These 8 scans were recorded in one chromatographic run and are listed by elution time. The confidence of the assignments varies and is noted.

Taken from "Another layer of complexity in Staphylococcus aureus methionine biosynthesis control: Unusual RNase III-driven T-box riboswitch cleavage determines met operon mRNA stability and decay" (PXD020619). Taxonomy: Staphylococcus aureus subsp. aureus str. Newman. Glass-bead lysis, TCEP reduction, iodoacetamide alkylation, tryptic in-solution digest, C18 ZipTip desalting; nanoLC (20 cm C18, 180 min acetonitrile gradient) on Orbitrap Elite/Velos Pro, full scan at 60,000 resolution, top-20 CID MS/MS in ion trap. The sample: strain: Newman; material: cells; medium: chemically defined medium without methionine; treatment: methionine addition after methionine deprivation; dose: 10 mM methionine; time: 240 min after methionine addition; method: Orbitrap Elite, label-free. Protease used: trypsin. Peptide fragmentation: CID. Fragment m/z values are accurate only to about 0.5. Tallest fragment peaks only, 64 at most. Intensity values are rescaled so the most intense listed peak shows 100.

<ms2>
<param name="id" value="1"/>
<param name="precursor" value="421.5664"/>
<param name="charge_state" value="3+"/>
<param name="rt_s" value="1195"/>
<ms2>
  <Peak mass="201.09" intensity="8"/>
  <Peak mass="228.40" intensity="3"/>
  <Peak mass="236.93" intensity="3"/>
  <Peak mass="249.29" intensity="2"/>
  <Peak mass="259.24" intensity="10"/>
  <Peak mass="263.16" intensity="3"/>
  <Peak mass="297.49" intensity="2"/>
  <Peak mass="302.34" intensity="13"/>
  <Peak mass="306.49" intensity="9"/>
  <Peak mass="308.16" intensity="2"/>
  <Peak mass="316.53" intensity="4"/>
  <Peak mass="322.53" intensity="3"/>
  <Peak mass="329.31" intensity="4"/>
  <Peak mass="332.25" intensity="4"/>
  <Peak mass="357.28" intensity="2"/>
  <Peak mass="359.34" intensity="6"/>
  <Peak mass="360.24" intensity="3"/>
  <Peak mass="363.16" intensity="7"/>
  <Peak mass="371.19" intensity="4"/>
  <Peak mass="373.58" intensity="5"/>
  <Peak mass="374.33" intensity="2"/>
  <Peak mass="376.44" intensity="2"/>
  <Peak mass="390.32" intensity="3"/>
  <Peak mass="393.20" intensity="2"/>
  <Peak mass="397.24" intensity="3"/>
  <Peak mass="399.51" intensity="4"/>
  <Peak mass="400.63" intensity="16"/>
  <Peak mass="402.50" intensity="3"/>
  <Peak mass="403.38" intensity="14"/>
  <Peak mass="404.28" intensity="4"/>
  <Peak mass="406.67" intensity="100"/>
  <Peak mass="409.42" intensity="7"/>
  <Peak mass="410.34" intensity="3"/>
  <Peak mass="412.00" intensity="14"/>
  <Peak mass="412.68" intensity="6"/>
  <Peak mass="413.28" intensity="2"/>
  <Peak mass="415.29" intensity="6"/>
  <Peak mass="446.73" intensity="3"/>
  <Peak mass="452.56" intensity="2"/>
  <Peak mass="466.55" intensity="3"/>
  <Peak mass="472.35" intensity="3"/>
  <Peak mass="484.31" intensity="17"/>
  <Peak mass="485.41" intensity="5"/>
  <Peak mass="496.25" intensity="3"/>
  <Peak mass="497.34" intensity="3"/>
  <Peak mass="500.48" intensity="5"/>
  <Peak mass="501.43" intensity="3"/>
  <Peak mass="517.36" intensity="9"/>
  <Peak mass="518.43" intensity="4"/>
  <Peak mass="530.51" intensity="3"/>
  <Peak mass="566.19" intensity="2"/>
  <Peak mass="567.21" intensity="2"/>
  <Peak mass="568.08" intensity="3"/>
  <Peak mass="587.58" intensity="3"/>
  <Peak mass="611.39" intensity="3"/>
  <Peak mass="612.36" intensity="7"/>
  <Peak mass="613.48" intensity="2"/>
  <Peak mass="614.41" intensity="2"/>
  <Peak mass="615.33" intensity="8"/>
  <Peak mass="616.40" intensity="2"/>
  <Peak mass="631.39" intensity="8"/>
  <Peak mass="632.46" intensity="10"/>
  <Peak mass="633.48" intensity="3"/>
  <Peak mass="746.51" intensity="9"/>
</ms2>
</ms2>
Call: VRDLFDNAK[+57.0215]K
Est. probability: 60%
Runners-up: VRDLFDNAKK[+57.0215], probability 10%
Peaks accounted for for the first candidate:
- y2, 332.25
- y3, 403.38
- y4, 517.36
- y4^2+, 259.24
- y5, 632.46
- b3, 371.19
- b4, 484.31
- b5, 631.39
- b6, 746.51
- y3 iso1, 404.28
- b4 iso1, 485.41
- y4 iso1, 518.43
- y5 iso1, 633.48

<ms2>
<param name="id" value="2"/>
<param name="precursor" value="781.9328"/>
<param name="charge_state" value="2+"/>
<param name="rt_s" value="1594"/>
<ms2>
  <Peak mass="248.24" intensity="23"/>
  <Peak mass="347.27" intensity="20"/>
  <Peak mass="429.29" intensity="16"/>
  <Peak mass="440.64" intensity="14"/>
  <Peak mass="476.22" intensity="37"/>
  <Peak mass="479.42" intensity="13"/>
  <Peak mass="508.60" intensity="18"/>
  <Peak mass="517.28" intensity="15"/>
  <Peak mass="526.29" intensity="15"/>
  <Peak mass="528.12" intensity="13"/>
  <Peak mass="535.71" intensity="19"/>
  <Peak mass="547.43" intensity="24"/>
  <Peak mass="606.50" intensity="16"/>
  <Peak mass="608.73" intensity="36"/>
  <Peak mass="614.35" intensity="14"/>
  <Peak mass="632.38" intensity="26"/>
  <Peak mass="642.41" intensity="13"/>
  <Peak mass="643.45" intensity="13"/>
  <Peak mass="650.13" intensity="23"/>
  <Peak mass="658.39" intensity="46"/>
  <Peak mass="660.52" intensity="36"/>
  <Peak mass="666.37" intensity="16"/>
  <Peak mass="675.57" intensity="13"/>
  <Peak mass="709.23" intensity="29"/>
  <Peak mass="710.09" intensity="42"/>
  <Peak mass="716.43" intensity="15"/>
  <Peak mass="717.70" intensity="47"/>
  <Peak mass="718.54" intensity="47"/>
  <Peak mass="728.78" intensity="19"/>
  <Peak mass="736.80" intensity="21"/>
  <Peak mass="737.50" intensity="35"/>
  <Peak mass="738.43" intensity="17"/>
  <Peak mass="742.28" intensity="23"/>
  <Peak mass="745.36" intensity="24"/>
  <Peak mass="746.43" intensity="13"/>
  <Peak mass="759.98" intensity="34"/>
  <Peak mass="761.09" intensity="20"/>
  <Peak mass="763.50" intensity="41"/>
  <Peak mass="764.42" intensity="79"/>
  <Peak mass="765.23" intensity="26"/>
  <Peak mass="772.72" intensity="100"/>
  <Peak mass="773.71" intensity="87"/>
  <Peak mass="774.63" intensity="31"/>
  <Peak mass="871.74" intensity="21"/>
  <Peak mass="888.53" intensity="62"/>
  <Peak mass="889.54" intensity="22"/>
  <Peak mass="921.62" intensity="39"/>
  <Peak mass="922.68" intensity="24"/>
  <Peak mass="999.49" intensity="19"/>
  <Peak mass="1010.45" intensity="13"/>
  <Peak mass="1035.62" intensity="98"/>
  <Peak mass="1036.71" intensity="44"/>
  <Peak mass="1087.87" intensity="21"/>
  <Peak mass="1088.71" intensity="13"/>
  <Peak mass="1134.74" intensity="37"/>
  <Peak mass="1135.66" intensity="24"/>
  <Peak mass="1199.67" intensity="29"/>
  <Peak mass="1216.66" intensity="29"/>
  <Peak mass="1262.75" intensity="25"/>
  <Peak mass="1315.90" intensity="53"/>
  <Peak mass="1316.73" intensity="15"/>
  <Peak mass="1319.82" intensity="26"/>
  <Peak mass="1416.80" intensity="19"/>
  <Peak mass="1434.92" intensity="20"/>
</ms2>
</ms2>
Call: KDK[+57.0215]VNFVQAEVTK
Est. probability: 65%
Runners-up: KD[+57.0215]KVNFVQAEVTK, probability 5%
Peaks accounted for for the first candidate:
- y2, 248.24
- y3, 347.27
- y4, 476.22
- y5, 547.43
- y6, 675.57
- y8, 921.62
- y9, 1035.62
- y10, 1134.74
- y11, 1319.82
- y11^2+, 660.52
- y12, 1434.92
- b3, 429.29
- b5, 642.41
- b7, 888.53
- b10, 1216.66
- b11, 1315.90
- b12, 1416.80
- b10-17, 1199.67
- a5, 614.35
- b11^2+ or y6-17, 658.39
- precursor-18^2+, 772.72
- b7 iso1, 889.54
- y8 iso1, 922.68
- y9 iso1, 1036.71
- y10 iso1, 1135.66
- b11 iso1, 1316.73

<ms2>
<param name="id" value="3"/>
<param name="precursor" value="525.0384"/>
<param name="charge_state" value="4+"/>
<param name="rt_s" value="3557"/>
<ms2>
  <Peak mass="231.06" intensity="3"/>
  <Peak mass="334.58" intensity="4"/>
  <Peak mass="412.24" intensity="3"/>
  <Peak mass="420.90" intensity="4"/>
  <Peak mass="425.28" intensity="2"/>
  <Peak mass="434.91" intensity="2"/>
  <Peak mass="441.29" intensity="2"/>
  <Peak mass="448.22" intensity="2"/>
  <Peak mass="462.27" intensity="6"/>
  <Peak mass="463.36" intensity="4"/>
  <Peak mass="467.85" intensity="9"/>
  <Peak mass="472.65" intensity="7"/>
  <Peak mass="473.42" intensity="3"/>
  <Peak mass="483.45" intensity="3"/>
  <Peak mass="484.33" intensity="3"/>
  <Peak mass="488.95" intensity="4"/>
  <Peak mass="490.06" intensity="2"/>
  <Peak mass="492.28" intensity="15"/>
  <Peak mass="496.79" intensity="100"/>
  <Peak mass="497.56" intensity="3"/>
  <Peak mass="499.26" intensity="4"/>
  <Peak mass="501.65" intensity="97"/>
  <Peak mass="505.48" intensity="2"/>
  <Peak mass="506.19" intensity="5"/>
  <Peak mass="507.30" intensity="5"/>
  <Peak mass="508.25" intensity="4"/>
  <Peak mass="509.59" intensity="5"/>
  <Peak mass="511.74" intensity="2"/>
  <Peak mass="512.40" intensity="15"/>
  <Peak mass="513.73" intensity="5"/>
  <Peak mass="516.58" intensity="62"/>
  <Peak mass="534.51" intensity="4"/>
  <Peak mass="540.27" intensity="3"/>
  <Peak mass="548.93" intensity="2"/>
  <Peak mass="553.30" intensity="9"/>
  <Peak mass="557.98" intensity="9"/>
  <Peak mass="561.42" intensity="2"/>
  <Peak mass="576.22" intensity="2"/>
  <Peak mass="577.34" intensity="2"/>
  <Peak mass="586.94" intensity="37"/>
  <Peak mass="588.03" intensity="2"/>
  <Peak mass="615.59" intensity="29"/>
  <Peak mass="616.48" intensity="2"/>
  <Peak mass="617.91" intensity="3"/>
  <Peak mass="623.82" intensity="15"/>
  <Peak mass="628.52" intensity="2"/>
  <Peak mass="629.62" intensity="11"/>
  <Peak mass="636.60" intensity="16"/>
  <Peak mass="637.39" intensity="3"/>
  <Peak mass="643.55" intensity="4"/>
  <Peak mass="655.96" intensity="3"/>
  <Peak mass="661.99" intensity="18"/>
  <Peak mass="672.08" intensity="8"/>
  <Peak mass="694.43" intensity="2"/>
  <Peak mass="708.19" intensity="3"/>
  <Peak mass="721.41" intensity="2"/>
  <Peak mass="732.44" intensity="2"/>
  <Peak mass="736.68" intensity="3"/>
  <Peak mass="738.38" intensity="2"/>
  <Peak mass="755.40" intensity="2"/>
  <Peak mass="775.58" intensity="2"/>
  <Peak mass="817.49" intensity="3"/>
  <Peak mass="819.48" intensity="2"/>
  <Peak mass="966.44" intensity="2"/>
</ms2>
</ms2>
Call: NPQTGKEIDIPASK[+57.0215]VPAFK
Est. probability: 65%
Peaks accounted for:
- y4, 462.27
- y5, 561.42
- y9^2+, 501.65
- y10^2+, 557.98
- y11^2+, 615.59
- y12^2+, 672.08
- y15^3+, 553.30
- y16^3+, 586.94
- y17^3+, 629.62
- y18^3+, 661.99
- b4, 441.29
- b7, 755.40
- b7-17, 738.38
- b9^2+ or y9-18^2+, 492.28

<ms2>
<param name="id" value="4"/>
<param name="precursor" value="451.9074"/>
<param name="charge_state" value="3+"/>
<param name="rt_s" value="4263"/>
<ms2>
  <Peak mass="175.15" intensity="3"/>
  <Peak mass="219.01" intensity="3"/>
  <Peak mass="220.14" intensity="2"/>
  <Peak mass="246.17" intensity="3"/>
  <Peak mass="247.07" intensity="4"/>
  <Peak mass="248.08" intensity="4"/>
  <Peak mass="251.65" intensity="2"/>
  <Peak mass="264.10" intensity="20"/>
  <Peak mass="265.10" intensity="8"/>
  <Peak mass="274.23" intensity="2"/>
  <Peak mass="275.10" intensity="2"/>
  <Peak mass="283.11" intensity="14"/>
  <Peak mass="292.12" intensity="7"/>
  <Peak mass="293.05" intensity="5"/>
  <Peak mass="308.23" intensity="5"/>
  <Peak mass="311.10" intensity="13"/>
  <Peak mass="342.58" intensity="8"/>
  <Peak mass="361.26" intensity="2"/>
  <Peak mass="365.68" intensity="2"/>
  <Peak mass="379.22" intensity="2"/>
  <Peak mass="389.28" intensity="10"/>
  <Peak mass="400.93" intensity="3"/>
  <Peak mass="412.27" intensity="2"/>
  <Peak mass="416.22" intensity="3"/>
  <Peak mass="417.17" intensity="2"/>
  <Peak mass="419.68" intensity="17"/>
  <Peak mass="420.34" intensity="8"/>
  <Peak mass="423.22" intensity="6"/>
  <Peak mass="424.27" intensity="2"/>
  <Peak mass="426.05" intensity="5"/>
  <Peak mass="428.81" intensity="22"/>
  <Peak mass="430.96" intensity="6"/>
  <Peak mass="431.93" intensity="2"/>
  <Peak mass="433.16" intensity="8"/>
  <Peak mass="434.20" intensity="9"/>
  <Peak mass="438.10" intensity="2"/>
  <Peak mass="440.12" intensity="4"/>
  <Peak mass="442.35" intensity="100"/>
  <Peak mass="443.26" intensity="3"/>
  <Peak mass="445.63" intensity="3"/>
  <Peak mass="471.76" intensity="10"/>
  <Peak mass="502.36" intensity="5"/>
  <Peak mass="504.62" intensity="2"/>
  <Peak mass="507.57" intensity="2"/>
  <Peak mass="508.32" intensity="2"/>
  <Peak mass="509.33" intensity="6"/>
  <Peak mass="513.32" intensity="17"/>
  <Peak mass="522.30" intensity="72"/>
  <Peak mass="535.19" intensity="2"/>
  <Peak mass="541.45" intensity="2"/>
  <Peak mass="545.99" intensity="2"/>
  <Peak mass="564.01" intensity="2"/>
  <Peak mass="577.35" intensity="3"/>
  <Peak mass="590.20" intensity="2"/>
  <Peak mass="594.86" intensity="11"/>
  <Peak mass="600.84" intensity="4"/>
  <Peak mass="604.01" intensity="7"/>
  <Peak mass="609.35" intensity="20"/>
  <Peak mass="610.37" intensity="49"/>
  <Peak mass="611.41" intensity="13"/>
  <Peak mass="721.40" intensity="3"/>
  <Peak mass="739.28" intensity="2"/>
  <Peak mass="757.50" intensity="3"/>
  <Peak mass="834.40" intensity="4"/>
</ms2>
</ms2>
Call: FYTPDDIIGK[+57.0215]K
Est. probability: 65%
Runners-up: FYTPDDIIGKK[+57.0215], probability 5%
Peaks accounted for for the first candidate:
- y3, 389.28
- y4, 502.36
- y5^2+, 308.23
- y7^2+, 423.22
- y8^2+, 471.76
- y9^2+, 522.30
- y10^2+, 604.01
- b2, 311.10
- b3, 412.27
- b4, 509.33
- b6, 739.28
- y9-18^2+, 513.32
- y10-18^2+, 594.86
- a2, 283.11

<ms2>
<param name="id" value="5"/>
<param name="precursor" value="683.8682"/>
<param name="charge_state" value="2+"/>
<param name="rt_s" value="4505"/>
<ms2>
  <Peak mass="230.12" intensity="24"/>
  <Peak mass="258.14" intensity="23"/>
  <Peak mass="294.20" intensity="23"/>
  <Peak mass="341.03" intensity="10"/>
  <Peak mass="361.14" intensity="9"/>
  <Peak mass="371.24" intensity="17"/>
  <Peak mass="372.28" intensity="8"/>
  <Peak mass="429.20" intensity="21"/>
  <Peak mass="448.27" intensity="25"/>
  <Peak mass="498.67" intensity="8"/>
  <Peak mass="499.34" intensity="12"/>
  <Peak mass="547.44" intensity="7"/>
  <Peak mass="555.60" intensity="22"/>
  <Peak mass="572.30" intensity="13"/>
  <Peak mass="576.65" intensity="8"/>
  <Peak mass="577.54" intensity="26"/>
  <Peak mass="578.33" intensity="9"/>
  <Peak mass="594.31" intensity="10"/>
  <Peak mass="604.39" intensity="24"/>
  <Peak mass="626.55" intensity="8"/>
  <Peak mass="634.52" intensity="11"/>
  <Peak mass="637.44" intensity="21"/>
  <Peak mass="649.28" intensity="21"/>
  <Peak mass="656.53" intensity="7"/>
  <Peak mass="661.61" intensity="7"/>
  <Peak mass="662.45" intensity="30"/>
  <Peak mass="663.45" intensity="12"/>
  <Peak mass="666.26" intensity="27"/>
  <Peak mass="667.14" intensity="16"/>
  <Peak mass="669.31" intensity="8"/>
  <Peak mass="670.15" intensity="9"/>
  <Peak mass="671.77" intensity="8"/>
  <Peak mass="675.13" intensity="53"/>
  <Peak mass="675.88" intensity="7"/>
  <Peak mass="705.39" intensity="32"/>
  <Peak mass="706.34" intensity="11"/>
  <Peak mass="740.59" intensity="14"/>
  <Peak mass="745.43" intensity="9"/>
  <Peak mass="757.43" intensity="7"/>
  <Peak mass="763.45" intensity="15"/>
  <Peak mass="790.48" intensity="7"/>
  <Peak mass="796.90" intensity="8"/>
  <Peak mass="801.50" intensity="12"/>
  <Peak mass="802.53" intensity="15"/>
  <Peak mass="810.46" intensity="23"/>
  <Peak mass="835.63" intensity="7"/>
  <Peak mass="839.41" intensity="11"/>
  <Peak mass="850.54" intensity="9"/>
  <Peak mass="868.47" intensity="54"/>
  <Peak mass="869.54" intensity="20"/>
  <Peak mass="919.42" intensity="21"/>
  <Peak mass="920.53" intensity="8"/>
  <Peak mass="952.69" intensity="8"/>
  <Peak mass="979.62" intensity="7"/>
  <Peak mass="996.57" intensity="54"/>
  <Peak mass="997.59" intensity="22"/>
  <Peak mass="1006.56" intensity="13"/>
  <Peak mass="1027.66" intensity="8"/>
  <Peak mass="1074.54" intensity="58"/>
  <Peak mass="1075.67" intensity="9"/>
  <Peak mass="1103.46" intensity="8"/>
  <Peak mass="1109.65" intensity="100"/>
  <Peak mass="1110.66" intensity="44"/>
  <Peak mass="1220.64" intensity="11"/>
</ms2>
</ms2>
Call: [+57.0215]-SIIQYTGVSDVK
Est. probability: 65%
Peaks accounted for:
- y3, 361.14
- y4, 448.27
- y5, 547.44
- y6, 604.39
- y7, 705.39
- y8, 868.47
- y9, 996.57
- y9^2+, 498.67
- y10, 1109.65
- y10^2+, 555.60
- b2, 258.14
- b3, 371.24
- b4, 499.34
- b5, 662.45
- b6, 763.45
- b8, 919.42
- b9, 1006.56
- b11, 1220.64
- y9-17, 979.62
- b6-18, 745.43
- b7-18, 802.53
- b10-18, 1103.46
- a2, 230.12
- precursor-18^2+, 675.13
- b5 iso1, 663.45
- y7 iso1, 706.34
- y8 iso1, 869.54
- b8 iso1, 920.53
- y9 iso1, 997.59
- y10 iso1, 1110.66

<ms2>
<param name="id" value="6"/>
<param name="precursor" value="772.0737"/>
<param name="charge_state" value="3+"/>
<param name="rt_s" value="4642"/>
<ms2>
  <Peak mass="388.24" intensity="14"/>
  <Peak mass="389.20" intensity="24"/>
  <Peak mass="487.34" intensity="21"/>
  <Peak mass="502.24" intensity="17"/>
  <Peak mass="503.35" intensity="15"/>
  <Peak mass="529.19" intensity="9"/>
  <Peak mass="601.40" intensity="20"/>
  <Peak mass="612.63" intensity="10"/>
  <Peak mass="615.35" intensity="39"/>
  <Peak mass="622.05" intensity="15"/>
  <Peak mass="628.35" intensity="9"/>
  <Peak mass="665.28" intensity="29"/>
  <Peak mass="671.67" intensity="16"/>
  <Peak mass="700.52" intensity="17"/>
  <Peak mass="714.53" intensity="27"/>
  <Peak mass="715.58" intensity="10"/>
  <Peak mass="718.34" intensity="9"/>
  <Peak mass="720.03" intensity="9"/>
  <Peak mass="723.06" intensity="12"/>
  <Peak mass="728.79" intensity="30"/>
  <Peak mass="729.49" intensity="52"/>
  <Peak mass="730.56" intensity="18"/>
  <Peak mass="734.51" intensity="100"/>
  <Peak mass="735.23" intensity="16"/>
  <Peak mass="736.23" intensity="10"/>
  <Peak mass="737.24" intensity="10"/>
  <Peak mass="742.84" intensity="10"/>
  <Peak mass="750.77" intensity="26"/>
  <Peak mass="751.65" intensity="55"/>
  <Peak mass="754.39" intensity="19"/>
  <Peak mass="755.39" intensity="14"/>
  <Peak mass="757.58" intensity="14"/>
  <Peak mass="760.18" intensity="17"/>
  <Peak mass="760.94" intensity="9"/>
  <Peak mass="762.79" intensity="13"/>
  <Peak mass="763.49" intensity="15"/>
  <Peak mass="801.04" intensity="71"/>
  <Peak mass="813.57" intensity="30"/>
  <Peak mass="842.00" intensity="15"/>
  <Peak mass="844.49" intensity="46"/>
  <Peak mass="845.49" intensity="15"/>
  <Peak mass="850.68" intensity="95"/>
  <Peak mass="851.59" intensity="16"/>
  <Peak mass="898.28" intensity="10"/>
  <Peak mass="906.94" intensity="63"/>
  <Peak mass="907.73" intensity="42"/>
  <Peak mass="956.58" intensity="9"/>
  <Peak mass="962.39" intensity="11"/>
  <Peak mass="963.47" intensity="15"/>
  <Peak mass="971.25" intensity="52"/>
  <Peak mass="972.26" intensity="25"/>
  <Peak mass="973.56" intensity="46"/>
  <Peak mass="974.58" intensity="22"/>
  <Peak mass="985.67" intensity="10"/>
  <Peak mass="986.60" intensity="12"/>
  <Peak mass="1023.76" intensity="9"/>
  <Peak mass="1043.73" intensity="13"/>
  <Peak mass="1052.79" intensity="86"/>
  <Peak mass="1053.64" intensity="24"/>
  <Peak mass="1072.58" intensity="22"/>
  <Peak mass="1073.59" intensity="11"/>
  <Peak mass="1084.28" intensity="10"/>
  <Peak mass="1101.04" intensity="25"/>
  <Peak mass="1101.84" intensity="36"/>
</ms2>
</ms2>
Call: IPYQIVVGDKEVEN[+0.9840]NQVNVR
Est. probability: 35%
Runners-up: IPYQIVVGDKEVENNQVN[+0.9840]VR, probability 25%; IPYQIVVGDKEVENN[+0.9840]QVNVR, probability 20%; IPYQIVVGDKEVENNQ[+0.9840]VNVR, probability 15%
Peaks accounted for for the first candidate:
- y3, 388.24
- y4, 487.34
- y6, 729.49
- y7, 844.49
- y8, 973.56
- y9, 1072.58
- y10^2+, 601.40
- y12^2+, 723.06
- y13^2+, 751.65
- y14^2+, 801.04
- y16^2+, 906.94
- y17^2+, 971.25
- y18^2+, 1052.79
- y19^2+, 1101.04
- y19^3+, 734.51
- b4, 502.24
- b6, 714.53
- b7, 813.57
- b9, 985.67
- b11^2+, 622.05
- b12^2+, 671.67
- y5 or b5, 615.35
- y15^2+ or b15^2+, 850.68
- b6 iso1, 715.58
- y6 iso1, 730.56
- y7 iso1, 845.49
- y8 iso1, 974.58
- y9 iso1, 1073.59

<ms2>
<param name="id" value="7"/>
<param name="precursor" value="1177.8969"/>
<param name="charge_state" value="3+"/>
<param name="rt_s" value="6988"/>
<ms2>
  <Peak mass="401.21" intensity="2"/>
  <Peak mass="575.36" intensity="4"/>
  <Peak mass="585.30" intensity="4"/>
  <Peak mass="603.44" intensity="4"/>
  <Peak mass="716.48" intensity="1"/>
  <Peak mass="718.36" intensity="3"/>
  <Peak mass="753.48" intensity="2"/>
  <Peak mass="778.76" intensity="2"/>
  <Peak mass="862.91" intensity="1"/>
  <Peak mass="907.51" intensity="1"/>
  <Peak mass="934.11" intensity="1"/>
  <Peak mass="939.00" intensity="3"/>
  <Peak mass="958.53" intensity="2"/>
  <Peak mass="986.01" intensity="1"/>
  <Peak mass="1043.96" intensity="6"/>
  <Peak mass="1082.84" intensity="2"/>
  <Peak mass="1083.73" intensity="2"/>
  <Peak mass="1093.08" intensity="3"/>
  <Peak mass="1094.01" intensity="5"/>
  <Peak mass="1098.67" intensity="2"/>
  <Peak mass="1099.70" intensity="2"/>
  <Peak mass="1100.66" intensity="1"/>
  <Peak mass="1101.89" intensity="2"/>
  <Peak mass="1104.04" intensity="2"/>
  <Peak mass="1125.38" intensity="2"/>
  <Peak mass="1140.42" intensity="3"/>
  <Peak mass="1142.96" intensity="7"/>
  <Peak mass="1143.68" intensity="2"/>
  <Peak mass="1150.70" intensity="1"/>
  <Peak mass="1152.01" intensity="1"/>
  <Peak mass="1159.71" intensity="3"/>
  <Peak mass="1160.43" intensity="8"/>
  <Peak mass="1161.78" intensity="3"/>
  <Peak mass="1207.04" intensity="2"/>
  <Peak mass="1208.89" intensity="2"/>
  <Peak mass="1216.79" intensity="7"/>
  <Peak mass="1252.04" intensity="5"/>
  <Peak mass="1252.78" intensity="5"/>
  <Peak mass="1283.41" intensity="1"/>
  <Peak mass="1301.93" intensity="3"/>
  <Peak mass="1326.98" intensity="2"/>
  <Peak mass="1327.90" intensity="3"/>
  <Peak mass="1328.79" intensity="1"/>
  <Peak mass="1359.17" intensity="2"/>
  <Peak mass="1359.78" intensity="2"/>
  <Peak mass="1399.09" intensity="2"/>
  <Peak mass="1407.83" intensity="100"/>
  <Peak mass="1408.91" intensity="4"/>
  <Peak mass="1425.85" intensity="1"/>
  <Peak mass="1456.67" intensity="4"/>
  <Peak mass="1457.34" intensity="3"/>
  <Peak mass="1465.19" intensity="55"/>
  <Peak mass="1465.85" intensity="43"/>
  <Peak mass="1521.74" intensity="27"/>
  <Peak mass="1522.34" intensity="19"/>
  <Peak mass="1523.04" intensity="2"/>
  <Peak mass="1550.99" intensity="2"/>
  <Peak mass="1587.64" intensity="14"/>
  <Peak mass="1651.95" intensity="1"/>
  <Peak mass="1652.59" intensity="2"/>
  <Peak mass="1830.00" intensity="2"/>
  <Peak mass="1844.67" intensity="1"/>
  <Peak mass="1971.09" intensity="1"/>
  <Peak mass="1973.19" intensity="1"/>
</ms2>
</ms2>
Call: ASAEMIDPDVAFVVDC[+57.0215]SPAN[+0.9840]DVKGNQPLSGELGK
Est. probability: 75%
Runners-up: ASAEMIDPDVAFVVDC[+57.0215]SPANDVKGN[+0.9840]QPLSGELGK, probability 10%
Peaks accounted for for the first candidate:
- y15^2+, 778.76
- y20^2+, 1043.96
- y21^2+, 1094.01
- y22^2+, 1142.96
- y23^2+, 1216.79
- y24^2+, 1252.04
- y25^2+, 1301.93
- y26^2+, 1359.17
- y27^2+, 1407.83
- y27^3+, 939.00
- y28^2+, 1465.19
- y29^2+, 1521.74
- y30^2+, 1587.64
- y31^3+, 1101.89
- b6, 603.44
- b7, 718.36
- b6-18, 585.30
- a6, 575.36

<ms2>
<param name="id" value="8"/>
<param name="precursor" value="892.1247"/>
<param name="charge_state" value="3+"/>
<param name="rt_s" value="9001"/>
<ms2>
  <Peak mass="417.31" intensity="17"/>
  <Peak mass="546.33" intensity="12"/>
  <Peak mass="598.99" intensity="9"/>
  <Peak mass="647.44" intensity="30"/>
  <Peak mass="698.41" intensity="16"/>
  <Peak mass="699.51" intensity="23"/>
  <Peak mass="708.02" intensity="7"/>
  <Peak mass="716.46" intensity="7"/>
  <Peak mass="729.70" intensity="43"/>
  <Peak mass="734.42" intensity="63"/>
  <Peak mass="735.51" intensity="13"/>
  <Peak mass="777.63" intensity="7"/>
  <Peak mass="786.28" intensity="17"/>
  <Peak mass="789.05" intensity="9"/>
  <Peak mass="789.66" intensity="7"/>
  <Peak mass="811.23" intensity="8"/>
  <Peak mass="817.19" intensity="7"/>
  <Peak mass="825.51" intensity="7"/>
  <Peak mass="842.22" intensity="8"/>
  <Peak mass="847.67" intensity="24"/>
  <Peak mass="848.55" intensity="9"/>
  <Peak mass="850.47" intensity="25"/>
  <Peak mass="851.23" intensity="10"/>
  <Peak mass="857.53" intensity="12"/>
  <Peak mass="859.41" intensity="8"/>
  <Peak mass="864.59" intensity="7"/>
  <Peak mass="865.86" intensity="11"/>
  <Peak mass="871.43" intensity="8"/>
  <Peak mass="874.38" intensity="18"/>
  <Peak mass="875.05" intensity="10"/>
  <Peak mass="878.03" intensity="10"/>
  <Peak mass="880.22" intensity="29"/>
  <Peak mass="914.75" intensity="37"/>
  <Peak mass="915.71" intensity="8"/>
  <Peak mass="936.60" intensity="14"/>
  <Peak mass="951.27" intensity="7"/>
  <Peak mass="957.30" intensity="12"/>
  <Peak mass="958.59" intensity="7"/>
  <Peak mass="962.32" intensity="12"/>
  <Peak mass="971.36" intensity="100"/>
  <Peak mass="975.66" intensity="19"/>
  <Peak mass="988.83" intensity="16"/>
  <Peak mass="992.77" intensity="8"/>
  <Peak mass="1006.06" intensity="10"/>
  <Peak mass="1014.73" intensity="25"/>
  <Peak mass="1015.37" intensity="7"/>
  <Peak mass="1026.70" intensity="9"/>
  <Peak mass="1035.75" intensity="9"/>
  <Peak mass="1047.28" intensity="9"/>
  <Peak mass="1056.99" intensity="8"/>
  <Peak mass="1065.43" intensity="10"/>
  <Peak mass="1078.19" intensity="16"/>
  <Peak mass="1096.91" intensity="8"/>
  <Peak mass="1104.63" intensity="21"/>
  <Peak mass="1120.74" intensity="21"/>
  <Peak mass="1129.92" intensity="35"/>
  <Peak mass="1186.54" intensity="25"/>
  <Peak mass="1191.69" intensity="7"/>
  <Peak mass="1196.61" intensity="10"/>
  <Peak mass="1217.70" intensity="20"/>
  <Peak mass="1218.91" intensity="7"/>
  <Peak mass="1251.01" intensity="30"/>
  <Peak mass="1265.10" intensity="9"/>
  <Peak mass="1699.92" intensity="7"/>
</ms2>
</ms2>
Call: VK[+58.0055]NGLEPTEVANFLEQLSTEIER
Est. probability: 65%
Peaks accounted for:
- y3, 417.31
- y4, 546.33
- y5, 647.44
- y6, 734.42
- y7, 847.67
- y8, 975.66
- y9, 1104.63
- y10, 1217.70
- y17^2+, 988.83
- y22^3+, 859.41
- b6, 699.51
- b9, 1026.70
- b11, 1196.61
- b11^2+, 598.99
- b13^2+, 729.70
- b14^2+, 786.28
- b15, 1699.92
- b15^2+, 850.47
- b16^2+, 914.75
- b17^2+, 971.36
- b18^2+, 1014.73
- b19^2+, 1065.43
- b20^2+, 1129.92
- b22^2+, 1251.01
- y6-18, 716.46
- y8-17, 958.59
- b17-18^2+, 962.32
- b20-18^2+, 1120.74
- y6 iso1, 735.51
- y7 iso1, 848.55